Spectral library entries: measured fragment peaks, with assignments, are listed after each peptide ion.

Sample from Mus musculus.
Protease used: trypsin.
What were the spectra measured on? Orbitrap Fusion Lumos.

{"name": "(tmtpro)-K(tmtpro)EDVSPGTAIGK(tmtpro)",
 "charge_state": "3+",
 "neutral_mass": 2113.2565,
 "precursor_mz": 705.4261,
 "mzs": [110.07,179.17,230.17,232.18,233.18,256.13,305.21,323.22,388.29,434.26,451.32,508.34,564.40,621.43,637.35,673.91,692.46,712.41,753.46,758.55,774.54,821.45,826.47,850.53,947.58,960.56,969.56,971.57,981.59,1007.54,1080.65,1167.69,1237.72,1249.73,1404.81,1494.85,1792.99,1801.01,1803.02,1953.12],
 "intensities": [11,14,63,13,32,13,44,14,27,15,66,100,21,48,23,21,21,19,11,14,29,13,14,13,43,11,15,12,66,11,38,48,13,30,12,22,17,16,14,14],
 "ann": ["","","","","","int PGT","intact tag","","","","y1","y2","","y3","","","y4","","","","","","","y6","y7","","","","b3","","b4","b5","","","b8-H2O","","","","",""]}
Match confidence: high

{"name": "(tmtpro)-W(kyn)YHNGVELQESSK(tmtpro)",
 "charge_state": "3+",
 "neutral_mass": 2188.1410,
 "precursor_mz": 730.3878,
 "mzs": [110.07,175.12,230.17,305.21,321.21,322.24,388.29,398.71,448.34,451.32,495.29,511.26,525.27,538.35,625.38,645.44,654.84,658.35,662.37,721.91,736.42,752.41,754.42,767.42,791.41,832.45,909.45,963.53,966.48,969.51,1037.55,1065.55,1097.56,1194.59,1302.67,1304.69,1459.94,1460.81,2108.21,2172.12],
 "intensities": [58,29,27,22,21,18,18,19,40,45,17,19,21,27,42,36,20,27,31,16,16,21,18,29,17,59,27,26,71,24,30,20,21,39,17,18,32,100,26,25],
 "ann": ["imm H","","","intact tag","","","","","","y1","b1","","","y2","y3","","","b2","","","y4-H2O","","y4","a3","","","b4","","b5","","a6","b6","","b7","","","","","",""]}
Match confidence: fairly high

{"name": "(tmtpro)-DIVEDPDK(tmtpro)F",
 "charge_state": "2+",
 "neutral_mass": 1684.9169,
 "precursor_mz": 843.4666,
 "mzs": [149.21,175.12,230.17,233.18,276.22,305.21,322.24,348.26,388.29,407.33,420.24,451.32,452.25,533.32,598.39,632.39,650.33,719.40,761.43,810.47,834.46,863.46,876.46,925.49,936.54,946.36,992.49,1054.54,1088.54,1153.60,1266.69,1444.73,1445.73,1456.77,1509.73,1512.76,1524.79,1528.79,1621.89,1652.69],
 "intensities": [6,19,24,7,7,20,5,6,7,5,41,11,6,21,35,22,6,7,19,100,5,5,73,9,7,6,6,13,15,8,6,9,24,6,9,7,11,16,32,30],
 "ann": ["","","","","","intact tag","","","","","b1","","","b2","y2","b3","","","b4","y4","parent-H2O++","","b5","y5","","","","y6","b7","y7","y8","","","","","","","","",""]}
Match confidence: high

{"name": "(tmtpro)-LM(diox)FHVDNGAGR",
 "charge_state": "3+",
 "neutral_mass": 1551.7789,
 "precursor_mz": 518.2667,
 "mzs": [110.07,120.08,158.09,174.13,175.12,215.11,249.09,291.17,305.21,360.20,388.29,418.30,434.29,451.32,457.21,474.24,501.33,508.28,581.33,584.79,589.27,620.41,650.83,656.33,664.40,700.40,728.39,773.46,788.39,801.46,825.39,837.46,865.45,972.46,1055.50,1119.49,1312.65,1375.66,1405.69,1488.78],
 "intensities": [60,18,7,9,21,6,20,6,13,16,7,20,11,13,8,67,16,6,12,9,79,7,8,9,10,10,10,13,17,17,69,30,13,34,43,14,22,100,7,34],
 "ann": ["imm H","imm F","y1-NH3","","y1","y2-NH3","","","intact tag","y4","","b1","","","y5-NH3","y5","","","b2","","y6","","","","","a3","b3","","","","y8","a4","b4","y9","","","","","",""]}
Match confidence: fairly high

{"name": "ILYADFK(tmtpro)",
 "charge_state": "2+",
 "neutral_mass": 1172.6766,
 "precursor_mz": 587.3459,
 "mzs": [110.07,120.08,136.08,175.12,178.30,199.18,207.11,227.17,230.17,232.18,235.11,249.16,277.15,299.70,300.15,305.21,319.19,323.22,345.22,348.19,350.13,376.19,388.29,390.24,440.28,451.32,461.30,463.22,469.21,576.30,597.38,598.39,598.45,695.40,713.41,766.44,784.45,794.44,947.51,1060.60],
 "intensities": [8,6,91,7,4,85,36,74,14,3,28,17,12,5,3,12,3,8,8,5,29,3,9,12,5,100,3,3,3,3,2,79,3,4,94,5,68,2,42,3],
 "ann": ["","imm F","imm Y","","","a2","int YA-CO","b2","","","int YA","int LY-CO","int LY","","","intact tag","","","","int LYA","int YAD","","","b3","","y1","","int LYAD","","b5","","y2","","y3-H2O","y3","y4-H2O","y4","","y5","y6"]}
Match confidence: high